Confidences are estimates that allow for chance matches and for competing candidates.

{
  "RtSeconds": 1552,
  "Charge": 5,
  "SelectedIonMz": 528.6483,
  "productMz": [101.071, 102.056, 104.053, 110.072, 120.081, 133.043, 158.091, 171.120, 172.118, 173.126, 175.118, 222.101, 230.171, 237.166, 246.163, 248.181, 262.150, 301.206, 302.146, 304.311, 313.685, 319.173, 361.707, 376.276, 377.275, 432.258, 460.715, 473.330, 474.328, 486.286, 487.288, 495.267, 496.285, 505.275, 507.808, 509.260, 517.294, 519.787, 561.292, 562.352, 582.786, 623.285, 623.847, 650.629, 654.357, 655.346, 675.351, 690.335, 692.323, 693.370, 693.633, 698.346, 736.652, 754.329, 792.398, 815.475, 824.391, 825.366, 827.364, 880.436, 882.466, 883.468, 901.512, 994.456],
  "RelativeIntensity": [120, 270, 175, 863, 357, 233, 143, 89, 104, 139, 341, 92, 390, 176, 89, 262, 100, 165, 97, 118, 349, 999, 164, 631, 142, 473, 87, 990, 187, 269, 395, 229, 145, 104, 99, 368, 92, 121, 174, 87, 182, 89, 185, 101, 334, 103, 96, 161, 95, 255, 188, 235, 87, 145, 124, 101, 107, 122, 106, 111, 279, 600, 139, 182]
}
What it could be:
1. (tmt)-TWHPEHFVC(cam)THC(cam)QEEIGSR | very high
Chemical formula: C111[13C]4H168N33[15N]O34S2
Theoretical neutral mass: 2638.2008 Da
Backbone bonds with an ion: 11 of 18
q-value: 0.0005
Protein match: Paxillin (Pxn, Q66H76)
Location: 371-389
Annotated peaks: 101.071 -> immonium Q | 102.056 -> immonium E | 110.072 -> immonium H | 120.081 -> immonium F | 133.043 -> immonium C(cam) | 158.091 -> y1-NH3+ | 175.118 -> y1+ | 262.150 -> y2+ | 302.146 -> y3-NH3+ | 319.173 -> y3+ | 432.258 -> y4+ | 509.260 -> b6++ | 517.294 -> b2+ | 561.292 -> y5+ | 582.786 -> b7++ | 650.629 -> b13+++ | 654.357 -> b3+ | 690.335 -> y6+ | 693.633 -> b14+++ | 736.652 -> b15+++ | 880.436 -> b5+

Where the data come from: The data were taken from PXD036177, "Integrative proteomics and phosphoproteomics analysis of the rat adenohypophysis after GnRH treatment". Sample origin: Rattus norvegicus. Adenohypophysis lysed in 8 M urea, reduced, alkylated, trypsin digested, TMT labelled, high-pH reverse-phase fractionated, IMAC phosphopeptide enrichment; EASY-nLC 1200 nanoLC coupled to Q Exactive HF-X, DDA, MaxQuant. Recorded for this sample: material: adenohypophysis; multiplexed conditions: negative control and GnRH (gonadorelin) treated. Proteins were proteolysed with trypsin. The fragments were produced by HCD.